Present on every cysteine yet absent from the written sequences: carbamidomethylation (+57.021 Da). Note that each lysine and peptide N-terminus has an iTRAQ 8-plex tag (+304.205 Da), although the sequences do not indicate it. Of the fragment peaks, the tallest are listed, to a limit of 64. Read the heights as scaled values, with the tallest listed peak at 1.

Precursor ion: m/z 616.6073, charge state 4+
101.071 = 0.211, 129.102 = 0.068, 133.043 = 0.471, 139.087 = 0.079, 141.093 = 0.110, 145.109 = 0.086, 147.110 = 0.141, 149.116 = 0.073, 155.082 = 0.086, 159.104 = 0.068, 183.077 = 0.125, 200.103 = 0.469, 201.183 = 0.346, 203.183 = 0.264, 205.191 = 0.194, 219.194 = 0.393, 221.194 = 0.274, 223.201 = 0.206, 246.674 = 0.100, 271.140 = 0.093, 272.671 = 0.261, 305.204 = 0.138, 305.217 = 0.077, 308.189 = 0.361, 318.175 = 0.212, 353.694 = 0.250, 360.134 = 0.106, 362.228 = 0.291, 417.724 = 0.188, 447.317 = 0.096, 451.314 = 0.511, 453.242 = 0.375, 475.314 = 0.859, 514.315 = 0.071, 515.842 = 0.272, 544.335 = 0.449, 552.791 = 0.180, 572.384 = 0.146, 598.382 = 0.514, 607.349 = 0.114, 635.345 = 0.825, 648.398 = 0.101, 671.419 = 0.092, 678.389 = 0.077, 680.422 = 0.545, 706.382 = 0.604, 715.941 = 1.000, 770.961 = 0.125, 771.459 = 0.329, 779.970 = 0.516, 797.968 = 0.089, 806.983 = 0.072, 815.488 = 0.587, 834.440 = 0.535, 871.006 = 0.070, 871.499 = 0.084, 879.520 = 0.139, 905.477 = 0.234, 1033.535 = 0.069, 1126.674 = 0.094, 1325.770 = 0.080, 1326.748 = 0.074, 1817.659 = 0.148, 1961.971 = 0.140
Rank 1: GLCAQAQAESLKFK
Posterior probability: 99%
Runners-up: n/a
PTMs: only the fixed ones
Calculated monoisotopic mass: 2462.4083 Da
Matched intensity: 63%
Cleavages seen: 12 of 13
Precursor neutral mass: 2462.400 Da
Interpreted peaks:
101.071 = 0.211 = immonium Q, 129.102 = 0.068 = ?, 133.043 = 0.471 = immonium C(cam), 139.087 = 0.079 = ?, 141.093 = 0.110 = ?, 145.109 = 0.086 = ?, 147.110 = 0.141 = ?, 149.116 = 0.073 = ?, 155.082 = 0.086 = ?, 159.104 = 0.068 = ?, 183.077 = 0.125 = ?, 200.103 = 0.469 = int AQ, 201.183 = 0.346 = ?, 203.183 = 0.264 = ?, 205.191 = 0.194 = ?, 219.194 = 0.393 = ?, 221.194 = 0.274 = ?, 223.201 = 0.206 = ?, 246.674 = 0.100 = ?, 271.140 = 0.093 = int AQA, 272.671 = 0.261 = ?, 305.204 = 0.138 = ?, 305.217 = 0.077 = ?, 308.189 = 0.361 = ?, 318.175 = 0.212 = ?, 353.694 = 0.250 = ?, 360.134 = 0.106 = int CAQ, 362.228 = 0.291 = b1, 417.724 = 0.188 = ?, 447.317 = 0.096 = a2, 451.314 = 0.511 = y1, 453.242 = 0.375 = ?, 475.314 = 0.859 = b2, 514.315 = 0.071 = ?, 515.842 = 0.272 = y3²⁺, 544.335 = 0.449 = ?, 552.791 = 0.180 = ?, 572.384 = 0.146 = y4²⁺, 598.382 = 0.514 = y2, 607.349 = 0.114 = a3, 635.345 = 0.825 = b3, 648.398 = 0.101 = ?, 671.419 = 0.092 = y6-H2O²⁺, 678.389 = 0.077 = a4, 680.422 = 0.545 = y6²⁺, 706.382 = 0.604 = b4, 715.941 = 1.000 = y7²⁺, 770.961 = 0.125 = y8-H2O²⁺, 771.459 = 0.329 = y8-NH3²⁺, 779.970 = 0.516 = y8²⁺, 797.968 = 0.089 = ?, 806.983 = 0.072 = ?, 815.488 = 0.587 = y9²⁺, 834.440 = 0.535 = b5, 871.006 = 0.070 = y10-NH3²⁺, 871.499 = 0.084 = y10-NH3²⁺+i, 879.520 = 0.139 = y10²⁺, 905.477 = 0.234 = b6, 1033.535 = 0.069 = b7, 1126.674 = 0.094 = ?, 1325.770 = 0.080 = ?, 1326.748 = 0.074 = ?, 1817.659 = 0.148 = ?, 1961.971 = 0.140 = ?

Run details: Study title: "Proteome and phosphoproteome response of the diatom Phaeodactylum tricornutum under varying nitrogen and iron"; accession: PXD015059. The sample was obtained from Phaeodactylum tricornutum. Sample details: material: cells; fraction: fraction 2. The instrument in this experiment was LTQ Orbitrap Velos.